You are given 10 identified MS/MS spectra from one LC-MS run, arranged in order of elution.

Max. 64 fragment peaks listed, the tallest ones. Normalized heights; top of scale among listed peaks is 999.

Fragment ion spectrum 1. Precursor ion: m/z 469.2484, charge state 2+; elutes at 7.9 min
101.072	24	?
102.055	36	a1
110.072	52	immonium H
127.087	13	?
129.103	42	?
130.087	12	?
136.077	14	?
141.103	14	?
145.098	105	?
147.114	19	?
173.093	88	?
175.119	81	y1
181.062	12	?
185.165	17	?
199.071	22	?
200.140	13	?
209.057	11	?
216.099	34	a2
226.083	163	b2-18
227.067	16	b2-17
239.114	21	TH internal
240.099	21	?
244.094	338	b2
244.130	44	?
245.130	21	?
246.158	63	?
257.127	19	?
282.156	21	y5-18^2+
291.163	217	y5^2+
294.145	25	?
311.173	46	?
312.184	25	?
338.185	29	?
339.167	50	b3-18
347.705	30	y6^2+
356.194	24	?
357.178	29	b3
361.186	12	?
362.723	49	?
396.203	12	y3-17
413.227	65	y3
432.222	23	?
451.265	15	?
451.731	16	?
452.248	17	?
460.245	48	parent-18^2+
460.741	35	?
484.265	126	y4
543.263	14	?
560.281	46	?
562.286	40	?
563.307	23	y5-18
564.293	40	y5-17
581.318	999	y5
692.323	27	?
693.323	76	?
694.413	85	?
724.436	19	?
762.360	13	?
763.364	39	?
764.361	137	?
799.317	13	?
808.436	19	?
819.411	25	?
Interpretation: ENLPATHR (99%)
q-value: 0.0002
Further peaks fit a co-eluting peptide: TAAMQADAR, charge 2, m/z 467.73; its peaks: 173.09 (b2) | 244.13 (b3) | 246.16 (y2) | 361.19 (y3) | 432.22 (y4) | 560.28 (y5) | 762.36 (y7)

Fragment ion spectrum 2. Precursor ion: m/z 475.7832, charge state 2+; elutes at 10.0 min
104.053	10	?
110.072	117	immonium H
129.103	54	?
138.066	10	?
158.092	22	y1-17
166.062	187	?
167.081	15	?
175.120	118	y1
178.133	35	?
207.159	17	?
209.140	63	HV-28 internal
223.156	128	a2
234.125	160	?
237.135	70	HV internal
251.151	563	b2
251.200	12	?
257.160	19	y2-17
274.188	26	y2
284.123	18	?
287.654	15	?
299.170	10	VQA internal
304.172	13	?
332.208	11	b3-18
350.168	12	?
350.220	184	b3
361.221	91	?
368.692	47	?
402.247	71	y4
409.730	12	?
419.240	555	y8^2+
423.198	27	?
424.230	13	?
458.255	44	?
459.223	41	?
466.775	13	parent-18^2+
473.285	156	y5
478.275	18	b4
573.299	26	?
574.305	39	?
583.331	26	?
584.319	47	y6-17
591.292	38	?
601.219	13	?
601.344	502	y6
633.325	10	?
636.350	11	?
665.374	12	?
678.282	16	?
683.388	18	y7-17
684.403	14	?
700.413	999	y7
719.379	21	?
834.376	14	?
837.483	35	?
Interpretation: LHVQAGAVR (99%)
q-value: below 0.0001

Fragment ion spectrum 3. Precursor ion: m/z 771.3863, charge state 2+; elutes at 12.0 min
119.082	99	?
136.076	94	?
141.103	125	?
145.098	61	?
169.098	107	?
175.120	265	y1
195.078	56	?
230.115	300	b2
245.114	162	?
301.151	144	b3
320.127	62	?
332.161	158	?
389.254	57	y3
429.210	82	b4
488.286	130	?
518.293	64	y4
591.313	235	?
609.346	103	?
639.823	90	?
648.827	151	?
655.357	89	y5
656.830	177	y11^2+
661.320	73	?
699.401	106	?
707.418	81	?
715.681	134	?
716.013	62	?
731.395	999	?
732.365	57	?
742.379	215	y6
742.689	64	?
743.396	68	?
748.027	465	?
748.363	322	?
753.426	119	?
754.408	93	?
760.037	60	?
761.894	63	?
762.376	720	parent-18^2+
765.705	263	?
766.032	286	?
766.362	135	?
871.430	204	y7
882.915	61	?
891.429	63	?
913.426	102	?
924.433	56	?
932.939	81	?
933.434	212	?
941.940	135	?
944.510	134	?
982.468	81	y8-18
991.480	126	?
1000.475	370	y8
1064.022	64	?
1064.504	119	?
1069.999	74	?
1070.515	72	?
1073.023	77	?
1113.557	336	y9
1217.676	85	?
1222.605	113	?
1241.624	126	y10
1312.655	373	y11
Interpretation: TQAQLEESHETLR (99%)
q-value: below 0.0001

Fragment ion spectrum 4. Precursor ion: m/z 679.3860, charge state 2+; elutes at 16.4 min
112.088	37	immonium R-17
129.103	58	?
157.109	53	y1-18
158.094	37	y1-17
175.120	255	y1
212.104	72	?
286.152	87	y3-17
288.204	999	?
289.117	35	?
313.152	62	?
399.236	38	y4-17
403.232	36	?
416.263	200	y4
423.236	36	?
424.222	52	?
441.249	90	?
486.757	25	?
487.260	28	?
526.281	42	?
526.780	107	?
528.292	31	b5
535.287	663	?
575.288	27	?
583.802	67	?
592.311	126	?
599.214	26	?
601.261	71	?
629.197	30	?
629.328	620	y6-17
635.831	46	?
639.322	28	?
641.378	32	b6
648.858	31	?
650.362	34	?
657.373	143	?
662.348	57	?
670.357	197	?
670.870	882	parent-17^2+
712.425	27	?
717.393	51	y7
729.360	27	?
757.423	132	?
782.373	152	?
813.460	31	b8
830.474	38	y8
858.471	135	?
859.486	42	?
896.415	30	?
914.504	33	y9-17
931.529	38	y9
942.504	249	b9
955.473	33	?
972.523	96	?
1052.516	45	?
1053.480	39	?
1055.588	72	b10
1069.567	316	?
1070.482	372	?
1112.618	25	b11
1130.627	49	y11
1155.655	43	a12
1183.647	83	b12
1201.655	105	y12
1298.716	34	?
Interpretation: RAAQTIATEIGAR (99%)
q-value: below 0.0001

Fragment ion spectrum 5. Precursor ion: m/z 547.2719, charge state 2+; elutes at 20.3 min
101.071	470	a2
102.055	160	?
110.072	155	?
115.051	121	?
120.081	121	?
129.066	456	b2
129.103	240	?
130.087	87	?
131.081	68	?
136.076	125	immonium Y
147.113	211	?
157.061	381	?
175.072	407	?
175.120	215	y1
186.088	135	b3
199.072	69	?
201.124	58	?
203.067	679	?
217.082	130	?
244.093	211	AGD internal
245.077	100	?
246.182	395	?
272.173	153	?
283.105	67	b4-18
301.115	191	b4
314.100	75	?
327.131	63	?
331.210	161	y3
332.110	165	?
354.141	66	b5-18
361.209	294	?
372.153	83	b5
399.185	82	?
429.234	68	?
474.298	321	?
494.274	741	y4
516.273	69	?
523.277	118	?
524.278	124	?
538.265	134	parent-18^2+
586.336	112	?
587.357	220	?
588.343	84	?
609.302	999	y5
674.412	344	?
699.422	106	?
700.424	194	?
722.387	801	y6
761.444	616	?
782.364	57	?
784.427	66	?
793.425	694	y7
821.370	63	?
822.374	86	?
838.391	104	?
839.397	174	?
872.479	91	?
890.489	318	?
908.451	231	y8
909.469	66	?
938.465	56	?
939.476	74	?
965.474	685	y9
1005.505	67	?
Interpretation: GAGDALDYGVR (99%)
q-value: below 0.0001
Further peaks fit a co-eluting peptide: SDESSIIDVK, charge 2, m/z 546.78; its peaks: 147.11 (y1) | 203.07 (b2) | 246.18 (y2) | 332.11 (b3) | 361.21 (y3) | 474.30 (y4) | 674.41 (y6) | 761.44 (y7) | 890.49 (y8)

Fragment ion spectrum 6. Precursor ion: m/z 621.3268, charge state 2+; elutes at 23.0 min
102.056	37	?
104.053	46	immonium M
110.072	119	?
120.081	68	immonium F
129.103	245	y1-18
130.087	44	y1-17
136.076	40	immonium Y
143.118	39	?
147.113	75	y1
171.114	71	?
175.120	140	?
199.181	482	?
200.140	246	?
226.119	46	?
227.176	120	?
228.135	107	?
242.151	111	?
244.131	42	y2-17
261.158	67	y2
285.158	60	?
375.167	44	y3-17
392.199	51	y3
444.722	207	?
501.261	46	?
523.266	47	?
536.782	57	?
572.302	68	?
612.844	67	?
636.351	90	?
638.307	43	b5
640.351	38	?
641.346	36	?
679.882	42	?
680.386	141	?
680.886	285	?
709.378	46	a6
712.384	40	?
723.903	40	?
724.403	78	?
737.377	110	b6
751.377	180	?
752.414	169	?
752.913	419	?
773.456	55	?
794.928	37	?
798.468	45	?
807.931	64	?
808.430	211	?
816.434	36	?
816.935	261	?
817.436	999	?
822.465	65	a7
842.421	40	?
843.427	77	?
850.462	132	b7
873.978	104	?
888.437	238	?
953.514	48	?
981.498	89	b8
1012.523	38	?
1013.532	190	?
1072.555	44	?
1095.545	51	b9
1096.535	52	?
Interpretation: GRYNFVIMNK (90%)
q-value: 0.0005

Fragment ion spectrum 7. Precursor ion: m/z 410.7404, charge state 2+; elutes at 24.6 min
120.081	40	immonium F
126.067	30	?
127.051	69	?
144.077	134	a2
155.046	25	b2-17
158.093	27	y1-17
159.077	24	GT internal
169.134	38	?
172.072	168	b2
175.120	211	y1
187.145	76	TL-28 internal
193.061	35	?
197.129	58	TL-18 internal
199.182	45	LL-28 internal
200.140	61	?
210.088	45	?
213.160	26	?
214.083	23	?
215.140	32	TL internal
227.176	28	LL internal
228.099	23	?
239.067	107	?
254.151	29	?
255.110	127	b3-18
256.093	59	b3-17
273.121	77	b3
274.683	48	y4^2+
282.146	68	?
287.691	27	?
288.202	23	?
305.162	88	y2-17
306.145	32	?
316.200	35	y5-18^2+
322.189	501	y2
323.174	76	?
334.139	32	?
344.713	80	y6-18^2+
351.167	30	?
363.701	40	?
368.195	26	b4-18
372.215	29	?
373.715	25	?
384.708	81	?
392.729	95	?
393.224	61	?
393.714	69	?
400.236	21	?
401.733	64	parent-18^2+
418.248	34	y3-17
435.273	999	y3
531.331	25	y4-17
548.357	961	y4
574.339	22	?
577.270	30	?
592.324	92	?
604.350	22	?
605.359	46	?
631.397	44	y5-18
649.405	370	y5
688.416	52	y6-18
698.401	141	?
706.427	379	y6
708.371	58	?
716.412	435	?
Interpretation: NGTLLFR (99%)
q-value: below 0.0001

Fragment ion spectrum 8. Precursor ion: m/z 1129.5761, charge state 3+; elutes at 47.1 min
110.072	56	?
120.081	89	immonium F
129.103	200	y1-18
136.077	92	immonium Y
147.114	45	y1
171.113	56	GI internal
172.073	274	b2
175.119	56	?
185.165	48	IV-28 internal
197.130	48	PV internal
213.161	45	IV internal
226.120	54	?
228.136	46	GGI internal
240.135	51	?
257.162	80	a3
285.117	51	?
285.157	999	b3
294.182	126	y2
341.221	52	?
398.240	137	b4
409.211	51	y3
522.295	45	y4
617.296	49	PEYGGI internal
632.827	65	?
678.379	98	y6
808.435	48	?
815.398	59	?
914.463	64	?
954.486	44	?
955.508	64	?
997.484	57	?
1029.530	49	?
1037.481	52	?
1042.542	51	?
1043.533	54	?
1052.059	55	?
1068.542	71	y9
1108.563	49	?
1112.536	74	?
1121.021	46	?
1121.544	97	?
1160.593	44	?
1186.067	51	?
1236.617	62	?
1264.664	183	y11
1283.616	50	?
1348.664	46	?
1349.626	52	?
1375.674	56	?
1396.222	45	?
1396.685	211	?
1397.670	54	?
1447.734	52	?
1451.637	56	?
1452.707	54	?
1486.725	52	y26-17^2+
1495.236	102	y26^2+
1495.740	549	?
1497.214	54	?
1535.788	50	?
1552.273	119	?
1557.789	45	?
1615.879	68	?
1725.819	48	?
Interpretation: NGIIPTPEYGGIVKFEDYEPVNFEGVIDFK (90%)
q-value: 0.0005

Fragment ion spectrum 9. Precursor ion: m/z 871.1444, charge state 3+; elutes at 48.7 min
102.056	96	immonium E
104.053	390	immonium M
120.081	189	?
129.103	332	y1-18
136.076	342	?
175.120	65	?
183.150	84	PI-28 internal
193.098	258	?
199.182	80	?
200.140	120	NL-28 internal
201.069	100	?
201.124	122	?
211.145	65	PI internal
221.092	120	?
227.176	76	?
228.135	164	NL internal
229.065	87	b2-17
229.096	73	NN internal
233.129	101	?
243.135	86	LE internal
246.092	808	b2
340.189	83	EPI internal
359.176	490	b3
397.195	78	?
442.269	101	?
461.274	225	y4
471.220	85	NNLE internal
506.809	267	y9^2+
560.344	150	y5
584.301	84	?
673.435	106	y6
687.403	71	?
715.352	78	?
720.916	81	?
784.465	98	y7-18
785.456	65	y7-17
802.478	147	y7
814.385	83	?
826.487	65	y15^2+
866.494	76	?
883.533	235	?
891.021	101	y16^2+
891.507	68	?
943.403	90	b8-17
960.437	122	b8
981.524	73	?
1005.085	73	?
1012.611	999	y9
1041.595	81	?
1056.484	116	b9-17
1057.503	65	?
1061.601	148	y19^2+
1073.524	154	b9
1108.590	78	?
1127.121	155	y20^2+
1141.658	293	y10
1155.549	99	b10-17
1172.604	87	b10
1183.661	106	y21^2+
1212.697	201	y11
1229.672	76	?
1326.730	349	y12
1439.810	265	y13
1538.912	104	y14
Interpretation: MNLMNNLEIVLNAEPIEIVGKEK (90%)
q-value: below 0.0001

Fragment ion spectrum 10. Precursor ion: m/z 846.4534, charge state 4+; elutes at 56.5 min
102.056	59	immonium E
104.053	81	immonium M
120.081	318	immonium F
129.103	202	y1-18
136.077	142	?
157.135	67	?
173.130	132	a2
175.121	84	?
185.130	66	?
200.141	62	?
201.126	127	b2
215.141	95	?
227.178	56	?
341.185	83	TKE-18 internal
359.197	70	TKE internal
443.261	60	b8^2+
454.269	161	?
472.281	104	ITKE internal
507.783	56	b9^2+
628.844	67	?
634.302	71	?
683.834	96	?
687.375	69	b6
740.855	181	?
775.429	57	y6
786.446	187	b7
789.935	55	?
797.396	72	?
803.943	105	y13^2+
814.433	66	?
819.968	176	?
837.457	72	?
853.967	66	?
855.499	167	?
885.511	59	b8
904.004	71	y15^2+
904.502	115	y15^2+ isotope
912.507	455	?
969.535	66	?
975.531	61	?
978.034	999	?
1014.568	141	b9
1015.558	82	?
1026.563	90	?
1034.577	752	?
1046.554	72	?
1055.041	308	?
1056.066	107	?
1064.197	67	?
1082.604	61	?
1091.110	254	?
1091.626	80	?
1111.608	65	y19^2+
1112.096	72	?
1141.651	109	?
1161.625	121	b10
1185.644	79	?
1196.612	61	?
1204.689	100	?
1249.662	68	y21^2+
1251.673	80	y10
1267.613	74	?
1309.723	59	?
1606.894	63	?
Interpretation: SITKEQVVEFIGNMTVLELSEFIKELEEK (90%)
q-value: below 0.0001

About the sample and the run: The study covers Nitratidesulfovibrio vulgaris str. Hildenborough and Methanococcus maripaludis S2. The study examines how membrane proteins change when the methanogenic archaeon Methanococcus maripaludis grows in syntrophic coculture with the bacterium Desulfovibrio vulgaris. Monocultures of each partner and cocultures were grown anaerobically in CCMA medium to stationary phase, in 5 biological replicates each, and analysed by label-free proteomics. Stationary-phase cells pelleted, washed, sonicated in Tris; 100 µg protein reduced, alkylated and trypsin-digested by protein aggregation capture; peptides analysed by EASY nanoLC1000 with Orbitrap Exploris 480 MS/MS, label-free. Sample conditions: material: whole cells; medium: CCMA medium, anaerobic, 37 °C; time: stationary phase. Enzyme used for proteolysis: trypsin. Acquisition: HCD on Orbitrap Exploris 480.